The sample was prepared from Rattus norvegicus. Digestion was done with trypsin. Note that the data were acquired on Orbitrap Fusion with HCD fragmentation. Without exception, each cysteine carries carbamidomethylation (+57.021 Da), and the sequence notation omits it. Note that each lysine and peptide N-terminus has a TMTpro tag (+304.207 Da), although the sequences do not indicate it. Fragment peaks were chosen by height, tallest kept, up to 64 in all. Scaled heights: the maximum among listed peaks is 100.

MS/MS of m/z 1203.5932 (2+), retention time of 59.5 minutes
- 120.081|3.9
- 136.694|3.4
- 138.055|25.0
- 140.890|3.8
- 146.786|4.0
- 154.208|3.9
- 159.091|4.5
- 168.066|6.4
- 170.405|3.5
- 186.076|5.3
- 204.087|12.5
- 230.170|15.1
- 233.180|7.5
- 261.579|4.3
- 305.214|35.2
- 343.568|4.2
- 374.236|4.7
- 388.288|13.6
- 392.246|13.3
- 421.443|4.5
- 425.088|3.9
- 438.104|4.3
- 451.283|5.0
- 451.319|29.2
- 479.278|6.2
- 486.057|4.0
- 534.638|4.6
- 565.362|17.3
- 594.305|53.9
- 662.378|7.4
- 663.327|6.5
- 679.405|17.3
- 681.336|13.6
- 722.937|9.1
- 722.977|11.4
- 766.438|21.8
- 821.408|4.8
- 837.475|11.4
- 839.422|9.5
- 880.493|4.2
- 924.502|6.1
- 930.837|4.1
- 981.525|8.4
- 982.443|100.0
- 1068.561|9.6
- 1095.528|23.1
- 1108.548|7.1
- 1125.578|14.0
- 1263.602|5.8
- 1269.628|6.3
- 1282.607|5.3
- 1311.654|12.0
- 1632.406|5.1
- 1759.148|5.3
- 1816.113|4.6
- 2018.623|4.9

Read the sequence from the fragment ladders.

The 2+ precursor at m/z 1203.5932 corresponds to a neutral mass of 2405.172 Da.

We read the y series from the C-terminus, starting from water plus a proton (19.018):
y1 451.319: +432.301 = K(+304.21)
y2 565.362: +114.043 = N
y3 679.405: +114.043 = N
y4 766.438: +87.033 = S
y5 837.475: +71.037 = A
y6 924.502: +87.027 = S
y7 981.525: +57.023 = G
y8 1068.561: +87.036 = S
y9 1125.578: +57.017 = G
y10 1311.654: +186.076 = W
End of the y ladder to MH+: 1094.53 = an open gap

In the b series, reading runs from the N-terminus and begins at a proton (1.007):
b1 392.246: +391.239 = S with the terminal +304.21
b2 479.278: +87.032 = S
b3 594.305: +115.027 = D
b4 681.336: +87.031 = S
b6 982.443: +301.107 = maybe D + W; order not shown
b7 1095.528: +113.085 = L/I

So far the sequence reads SSDS[gap 301.107]LWGSGSASNNK, with masses in place of the unread parts. Any L could be I.

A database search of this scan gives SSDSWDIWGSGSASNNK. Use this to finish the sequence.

WD weighs 301.106, for the gap of 301.107.
Total: 2405.174 Da calculated, 2405.172 Da from the precursor.

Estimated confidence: secure
Labelled peaks: 982.44 -> b6 | 594.31 -> b3 | 305.21 -> intact tag | 451.32 -> y1 | 1095.53 -> b7 | 766.44 -> y4 | 565.36 -> y2 | 679.41 -> y3 | 1125.58 -> y9 | 681.34 -> b4 | 392.25 -> b1 | 1311.65 -> y10 | 837.48 -> y5 | 1068.56 -> y8 | 981.53 -> y7 | 662.38 -> y3-NH3 | 1108.55 -> y9-NH3 | 663.33 -> b4-H2O | 479.28 -> b2 | 924.50 -> y6 | 1263.60 -> b8-H2O | 451.28 -> a2 | 159.09 -> imm. W